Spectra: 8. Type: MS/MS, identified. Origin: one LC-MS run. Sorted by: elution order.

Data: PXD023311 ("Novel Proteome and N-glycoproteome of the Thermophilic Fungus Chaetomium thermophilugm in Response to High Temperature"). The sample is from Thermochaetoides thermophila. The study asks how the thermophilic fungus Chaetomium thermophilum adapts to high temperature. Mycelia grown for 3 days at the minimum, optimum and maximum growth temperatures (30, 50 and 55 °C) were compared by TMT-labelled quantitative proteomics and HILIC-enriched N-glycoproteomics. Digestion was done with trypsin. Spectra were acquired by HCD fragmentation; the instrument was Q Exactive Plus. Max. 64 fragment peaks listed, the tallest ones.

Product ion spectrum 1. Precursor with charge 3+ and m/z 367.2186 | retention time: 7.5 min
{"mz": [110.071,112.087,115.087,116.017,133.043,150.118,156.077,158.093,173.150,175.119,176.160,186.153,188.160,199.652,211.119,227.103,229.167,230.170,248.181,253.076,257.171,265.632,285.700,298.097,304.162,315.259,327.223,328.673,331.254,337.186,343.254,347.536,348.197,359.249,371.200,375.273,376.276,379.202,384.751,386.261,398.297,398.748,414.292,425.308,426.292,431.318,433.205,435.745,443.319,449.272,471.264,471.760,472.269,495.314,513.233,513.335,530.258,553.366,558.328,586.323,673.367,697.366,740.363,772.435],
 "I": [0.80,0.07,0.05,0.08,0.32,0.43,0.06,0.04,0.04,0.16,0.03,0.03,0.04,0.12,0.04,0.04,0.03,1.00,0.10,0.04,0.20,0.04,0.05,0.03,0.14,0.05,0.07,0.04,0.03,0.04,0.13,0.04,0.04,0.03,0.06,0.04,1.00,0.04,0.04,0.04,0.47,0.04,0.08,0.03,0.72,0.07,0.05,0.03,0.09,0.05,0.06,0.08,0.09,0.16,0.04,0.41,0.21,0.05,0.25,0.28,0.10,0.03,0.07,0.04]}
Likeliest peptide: (tmt)-IARPEER
Conf.: probable, 90%
Chemical formula: C44[13C]4H83N14[15N]O14
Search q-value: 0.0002
Order not shown by the fragments: none
Explained peaks: 230.170 tag ion; 530.258 y4; 175.119 y1; 304.162 y2; 343.254 b1; 414.292 b2; 740.363 y6-NH3; 112.087 imm R-NH3; 315.259 a1; 285.700 b3++; 433.205 y3; 553.366 b3-NH3; 265.632 y4++; 398.748 b5++; 513.233 y4-NH3; 379.202 y6++; 158.093 y1-NH3

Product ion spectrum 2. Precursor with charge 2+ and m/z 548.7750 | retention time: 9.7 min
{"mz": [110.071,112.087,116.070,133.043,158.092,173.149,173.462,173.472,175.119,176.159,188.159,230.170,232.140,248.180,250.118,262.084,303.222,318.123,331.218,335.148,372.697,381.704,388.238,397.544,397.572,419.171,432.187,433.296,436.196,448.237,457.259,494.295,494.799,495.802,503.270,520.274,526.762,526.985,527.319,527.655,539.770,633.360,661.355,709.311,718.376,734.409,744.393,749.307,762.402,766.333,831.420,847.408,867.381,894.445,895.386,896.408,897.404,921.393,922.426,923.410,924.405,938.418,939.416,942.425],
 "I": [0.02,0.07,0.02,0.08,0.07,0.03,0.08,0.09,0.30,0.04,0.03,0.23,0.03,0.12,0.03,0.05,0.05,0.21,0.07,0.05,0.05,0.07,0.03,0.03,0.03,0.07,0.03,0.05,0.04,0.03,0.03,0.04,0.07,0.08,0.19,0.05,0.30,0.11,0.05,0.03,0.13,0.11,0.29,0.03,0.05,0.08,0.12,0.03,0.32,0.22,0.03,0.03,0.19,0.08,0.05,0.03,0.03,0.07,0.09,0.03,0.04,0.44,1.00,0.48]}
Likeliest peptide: (tmt)-TGC(cam)LTC(cam)R
Conf.: secure, 99%
Chemical formula: C40[13C]4H78N13[15N]O14S2
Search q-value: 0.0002
Order not shown by the fragments: C3-L4
Explained peaks: 762.402 b5; 175.119 y1; 661.355 b4; 230.170 tag ion; 766.333 y6; 318.123 y2-NH3; 539.770 precursor-H2O++; 744.393 b5-H2O; 633.360 a4; 922.426 b6; 133.043 imm C(cam); 734.409 a5; 419.171 y3-NH3; 331.218 b1; 112.087 imm R-NH3; 158.092 y1-NH3; 520.274 a3; 303.222 a1; 335.148 y2; 436.196 y3; 709.311 y5; 432.187 int. GC(cam)LT; 388.238 b2; 749.307 y6-NH3

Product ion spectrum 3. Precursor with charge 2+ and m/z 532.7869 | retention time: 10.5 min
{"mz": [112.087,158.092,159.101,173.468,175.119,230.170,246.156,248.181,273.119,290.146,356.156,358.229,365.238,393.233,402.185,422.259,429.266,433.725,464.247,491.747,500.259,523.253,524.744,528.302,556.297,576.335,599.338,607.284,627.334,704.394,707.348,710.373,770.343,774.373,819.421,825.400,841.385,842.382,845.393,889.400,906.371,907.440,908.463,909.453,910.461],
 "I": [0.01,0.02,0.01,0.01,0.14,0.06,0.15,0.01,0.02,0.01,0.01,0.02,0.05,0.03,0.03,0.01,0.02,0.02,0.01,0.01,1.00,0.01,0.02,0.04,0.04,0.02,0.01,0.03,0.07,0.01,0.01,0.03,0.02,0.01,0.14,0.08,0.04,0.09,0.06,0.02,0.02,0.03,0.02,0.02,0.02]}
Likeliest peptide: (tmt)-QAFQDAR
Conf.: secure, 99%
Chemical formula: C43[13C]4H74N13[15N]O14
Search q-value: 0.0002
Order not shown by the fragments: none
Explained peaks: 246.156 y2; 175.119 y1; 819.421 b5; 230.170 tag ion; 158.092 y1-NH3; 429.266 b2; 358.229 b1; 576.335 b3; 704.394 b4; 112.087 imm R-NH3; 707.348 y6

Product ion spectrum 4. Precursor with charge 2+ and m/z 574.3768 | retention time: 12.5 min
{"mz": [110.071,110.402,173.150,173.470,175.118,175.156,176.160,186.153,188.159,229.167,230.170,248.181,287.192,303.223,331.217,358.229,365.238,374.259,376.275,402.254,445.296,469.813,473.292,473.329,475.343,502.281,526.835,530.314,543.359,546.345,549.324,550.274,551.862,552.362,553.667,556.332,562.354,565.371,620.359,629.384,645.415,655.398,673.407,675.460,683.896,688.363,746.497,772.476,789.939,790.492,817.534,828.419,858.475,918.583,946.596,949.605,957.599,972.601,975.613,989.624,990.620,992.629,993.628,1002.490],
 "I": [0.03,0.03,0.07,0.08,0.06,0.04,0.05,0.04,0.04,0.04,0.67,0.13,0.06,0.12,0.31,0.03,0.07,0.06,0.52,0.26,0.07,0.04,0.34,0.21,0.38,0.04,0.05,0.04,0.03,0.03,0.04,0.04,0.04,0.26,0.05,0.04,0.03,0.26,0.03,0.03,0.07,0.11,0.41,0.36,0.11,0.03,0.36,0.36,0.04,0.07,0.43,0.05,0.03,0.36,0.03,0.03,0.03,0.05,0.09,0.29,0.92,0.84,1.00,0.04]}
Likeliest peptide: (tmt)-TAATVVK(tmt)
Conf.: secure, 99%
Chemical formula: C46[13C]8H96N10[15N]2O14
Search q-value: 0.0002
Order not shown by the fragments: T4-V5
Explained peaks: 230.170 tag ion; 376.275 y1; 817.534 y6; 673.407 b5; 475.343 y2; 675.460 y4; 746.497 y5; 772.476 b6; 473.292 b3; 331.217 b1; 402.254 b2; 565.371 precursor-H2O++; 303.223 a1; 655.398 b5-H2O; 365.238 y5-NH3++; 445.296 a3; 645.415 a5; 374.259 a2; 556.332 b4-H2O

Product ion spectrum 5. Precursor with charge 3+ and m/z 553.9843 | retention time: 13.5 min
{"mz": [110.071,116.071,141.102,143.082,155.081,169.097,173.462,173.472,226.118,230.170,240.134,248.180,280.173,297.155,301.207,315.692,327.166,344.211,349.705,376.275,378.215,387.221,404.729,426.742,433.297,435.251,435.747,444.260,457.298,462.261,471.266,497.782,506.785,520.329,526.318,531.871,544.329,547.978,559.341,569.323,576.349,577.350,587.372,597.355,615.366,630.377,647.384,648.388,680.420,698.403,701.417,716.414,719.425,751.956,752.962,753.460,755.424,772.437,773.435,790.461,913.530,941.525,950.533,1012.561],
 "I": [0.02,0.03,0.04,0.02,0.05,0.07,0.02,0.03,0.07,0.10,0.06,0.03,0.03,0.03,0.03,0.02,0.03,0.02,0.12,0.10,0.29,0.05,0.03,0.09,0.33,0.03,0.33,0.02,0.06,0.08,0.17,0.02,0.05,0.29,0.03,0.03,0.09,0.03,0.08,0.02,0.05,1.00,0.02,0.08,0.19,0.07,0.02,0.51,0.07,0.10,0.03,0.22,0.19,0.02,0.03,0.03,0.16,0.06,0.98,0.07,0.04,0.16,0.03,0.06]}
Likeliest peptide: (tmt)-NLSATGPAAAGSGK(tmt)
Conf.: secure, 99%
Chemical formula: C65[13C]8H124N18[15N]2O23
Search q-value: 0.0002
Order not shown by the fragments: none
Explained peaks: 577.350 y4; 773.435 b6; 648.388 y5; 435.747 y8-NH3++; 433.297 y2; 520.329 y3; 716.414 b5; 719.425 y6; 615.366 b4; 941.525 b8; 755.424 b6-H2O; 376.275 y1; 230.170 tag ion; 698.403 b5-H2O; 544.329 b3; 559.341 y4-H2O; 597.355 b4-H2O; 790.461 y7; 169.097 int. PA; 226.118 int. GPA; 630.377 y5-H2O; 1012.561 b9; 457.298 b2; 240.134 int. PAA; 387.221 y7-NH3++; 155.081 int. GP; 913.530 a8; 141.102 int. PA-CO; 280.173 y4-H2O++; 701.417 y6-H2O; 435.251 y8-H2O++; 526.318 b3-H2O; 327.166 int. ATGP; 547.978 precursor-H2O+++; 297.155 int. GPAA; 315.692 y5-H2O++; 344.211 b1; 587.372 a4; 444.260 y8++; 143.082 int. AA

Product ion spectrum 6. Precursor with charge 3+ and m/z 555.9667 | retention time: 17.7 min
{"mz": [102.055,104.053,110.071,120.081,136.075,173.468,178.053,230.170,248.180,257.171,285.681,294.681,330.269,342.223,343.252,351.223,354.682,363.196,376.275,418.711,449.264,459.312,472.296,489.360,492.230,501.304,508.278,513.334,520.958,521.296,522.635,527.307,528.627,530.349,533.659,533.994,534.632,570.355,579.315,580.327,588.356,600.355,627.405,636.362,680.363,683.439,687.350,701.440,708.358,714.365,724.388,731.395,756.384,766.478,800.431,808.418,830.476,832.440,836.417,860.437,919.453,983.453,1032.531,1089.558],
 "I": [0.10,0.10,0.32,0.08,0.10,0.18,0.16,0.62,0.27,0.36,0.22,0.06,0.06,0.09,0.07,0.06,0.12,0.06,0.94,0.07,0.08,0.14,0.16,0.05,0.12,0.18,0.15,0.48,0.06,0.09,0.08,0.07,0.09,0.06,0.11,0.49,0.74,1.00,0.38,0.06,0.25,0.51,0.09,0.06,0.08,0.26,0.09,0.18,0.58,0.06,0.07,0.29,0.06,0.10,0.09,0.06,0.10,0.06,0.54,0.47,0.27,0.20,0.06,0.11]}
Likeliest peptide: (tmt)-MFAEQM(ox)IGHK(tmt)
Conf.: secure, 99%
Chemical formula: C68[13C]8H122N16[15N]2O19S2
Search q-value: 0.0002
Order not shown by the fragments: M1-F2
Explained peaks: 570.355 y3; 376.275 y1; 534.632 precursor-CH4SO+++; 230.170 tag ion; 708.358 b4; 836.417 b5; 513.334 y2; 579.315 b3; 257.171 y2++; 110.071 imm H; 919.453 b6-CH4SO; 683.439 y4; 285.681 y3++; 983.453 b6; 508.278 b2; 1089.558 b8-CH4SO; 830.476 y5; 102.055 imm E; 766.478 y5-CH4SO; 104.053 imm M; 342.223 y4++; 120.081 imm F; 680.363 a4; 808.418 a5; 363.196 y7+++; 1032.531 b7-CH4SO

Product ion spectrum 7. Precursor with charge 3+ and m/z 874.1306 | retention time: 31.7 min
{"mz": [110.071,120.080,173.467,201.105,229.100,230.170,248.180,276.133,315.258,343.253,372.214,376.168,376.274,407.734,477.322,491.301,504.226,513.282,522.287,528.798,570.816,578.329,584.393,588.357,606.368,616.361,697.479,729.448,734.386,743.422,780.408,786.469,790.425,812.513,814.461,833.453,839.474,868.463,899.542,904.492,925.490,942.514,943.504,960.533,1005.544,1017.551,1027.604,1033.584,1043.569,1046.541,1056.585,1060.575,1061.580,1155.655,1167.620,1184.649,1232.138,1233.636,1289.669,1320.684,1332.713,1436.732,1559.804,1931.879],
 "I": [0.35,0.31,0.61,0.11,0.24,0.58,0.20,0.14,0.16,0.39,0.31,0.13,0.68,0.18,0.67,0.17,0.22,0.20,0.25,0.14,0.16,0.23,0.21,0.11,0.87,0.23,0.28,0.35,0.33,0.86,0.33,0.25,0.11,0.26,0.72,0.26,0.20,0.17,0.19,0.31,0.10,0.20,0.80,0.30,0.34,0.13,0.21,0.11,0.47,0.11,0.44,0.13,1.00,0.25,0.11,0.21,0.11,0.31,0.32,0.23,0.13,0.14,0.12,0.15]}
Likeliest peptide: (tmt)-IWSLGSSTPMFQLEAHETK(tmt)
Conf.: secure, 99%
Chemical formula: C113[13C]8H188N26[15N]2O34S
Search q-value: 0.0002
Order not shown by the fragments: P9-M10
Explained peaks: 1061.580 b8; 606.368 y3; 743.422 y4; 943.504 y6; 814.461 y5; 376.274 y1; 477.322 y2; 230.170 tag ion; 1043.569 b8-H2O; 1056.585 y7; 343.253 b1; 110.071 imm H; 729.448 b4; 780.408 y11++; 1289.669 b10; 120.080 imm F; 372.214 y4++; 960.533 b7; 786.469 b5; 229.100 int. PM; 616.361 b3; 504.226 int. PMFQ; 1184.649 y8; 942.514 b7-H2O; 407.734 y5++; 868.463 precursor-NH3+++; 315.258 a1; 528.798 y7++; 1436.732 b11; 276.133 int. FQ; 376.168 int. PMF; 1559.804 y11; 1033.584 a8; 1046.541 y17++; 201.105 int. PM-CO; 1167.620 y8-NH3; 588.357 y3-H2O; 925.490 y6-H2O

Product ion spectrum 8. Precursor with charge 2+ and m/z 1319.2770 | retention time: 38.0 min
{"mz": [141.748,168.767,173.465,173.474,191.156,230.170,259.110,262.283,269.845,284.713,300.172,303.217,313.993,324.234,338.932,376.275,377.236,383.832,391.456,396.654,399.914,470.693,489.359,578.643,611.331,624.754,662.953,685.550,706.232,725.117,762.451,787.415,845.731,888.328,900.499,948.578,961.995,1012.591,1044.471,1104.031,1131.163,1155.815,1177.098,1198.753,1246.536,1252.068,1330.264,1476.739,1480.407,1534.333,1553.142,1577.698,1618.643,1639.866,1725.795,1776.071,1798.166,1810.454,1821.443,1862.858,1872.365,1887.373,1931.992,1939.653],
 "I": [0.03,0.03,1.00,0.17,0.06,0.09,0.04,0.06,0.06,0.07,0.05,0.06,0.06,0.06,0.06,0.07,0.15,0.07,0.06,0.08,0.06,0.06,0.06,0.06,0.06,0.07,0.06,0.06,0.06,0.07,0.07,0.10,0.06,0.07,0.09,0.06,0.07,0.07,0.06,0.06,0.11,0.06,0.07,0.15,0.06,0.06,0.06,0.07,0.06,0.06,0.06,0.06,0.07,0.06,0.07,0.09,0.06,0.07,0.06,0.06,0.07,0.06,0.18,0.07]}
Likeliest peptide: (tmt)-FPPSELPLSELPLLLSGELK(tmt)
Conf.: probable, 90%
Chemical formula: C119[13C]8H207N23[15N]2O34
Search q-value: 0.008
Order not shown by the fragments: P2-E5, P7-L11, P12-L15, S16-E18
Explained peaks: 1198.753 y9; 377.236 b1; 1131.163 y19++; 787.415 b5; 900.499 b6; 230.170 tag ion; 376.275 y1; 762.451 y5; 489.359 y2